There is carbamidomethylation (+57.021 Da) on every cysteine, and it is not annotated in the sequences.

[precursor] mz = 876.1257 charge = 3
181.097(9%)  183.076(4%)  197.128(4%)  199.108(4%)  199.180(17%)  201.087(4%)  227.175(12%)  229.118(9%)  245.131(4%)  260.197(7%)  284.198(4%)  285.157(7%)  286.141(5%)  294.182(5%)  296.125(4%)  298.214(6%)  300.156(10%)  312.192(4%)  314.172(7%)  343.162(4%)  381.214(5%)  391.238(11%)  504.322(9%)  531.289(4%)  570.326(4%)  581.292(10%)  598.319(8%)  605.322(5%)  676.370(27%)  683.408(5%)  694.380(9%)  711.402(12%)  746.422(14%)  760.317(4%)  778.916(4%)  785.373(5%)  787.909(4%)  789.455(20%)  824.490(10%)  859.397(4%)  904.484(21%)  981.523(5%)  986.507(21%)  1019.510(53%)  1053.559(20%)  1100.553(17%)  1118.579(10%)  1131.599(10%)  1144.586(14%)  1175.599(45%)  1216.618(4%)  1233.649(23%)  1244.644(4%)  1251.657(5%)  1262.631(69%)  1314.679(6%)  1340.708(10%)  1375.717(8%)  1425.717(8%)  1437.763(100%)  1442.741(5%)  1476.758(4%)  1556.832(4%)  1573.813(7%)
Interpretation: ILAENGLINDPTLSGVDDLGDLMLK, 99%
Precursor mass error: -0.7 ppm
Share of listed intensity explained: 64%
Cleavages seen: 18 of 24
Measured neutral mass: 2625.355 Da
Fragment matches: 181.097 int(PT-H2O), 183.076 int(AE-H2O), 199.108 int(PT), 199.180 a2, 201.087 int(AE), 227.175 b2, 229.118 int(DL), 245.131 int(LM), 260.197 y2, 284.198 int(GLI), 285.157 int(NGL), 286.141 int(DLG), 294.182 int(PTL-H2O), 298.214 b3, 312.192 int(PTL), 314.172 int(LAE), 343.162 int(IND), 391.238 y3, 504.322 y4, 570.326 a6, 581.292 b6-NH3, 598.319 b6, 676.370 y6, 683.408 a7, 694.380 b7-NH3, 711.402 b7, 789.455 y7, 824.490 b8, 904.484 y8, 1019.510 y9, 1053.559 b10, 1118.579 y10, 1175.599 y11, 1233.649 b12-H2O, 1251.657 b12, 1262.631 y12, 1375.717 y13, 1476.758 y14, 1573.813 y15

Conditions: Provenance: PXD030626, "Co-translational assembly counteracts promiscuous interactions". The material is from Saccharomyces cerevisiae. Experimental condition: material: affinity pull-down eluate. Cleavage enzyme: trypsin. Mass spectrometer used: Orbitrap Fusion Lumos. Charge deconvolution was applied to those fragments whose charge was readable.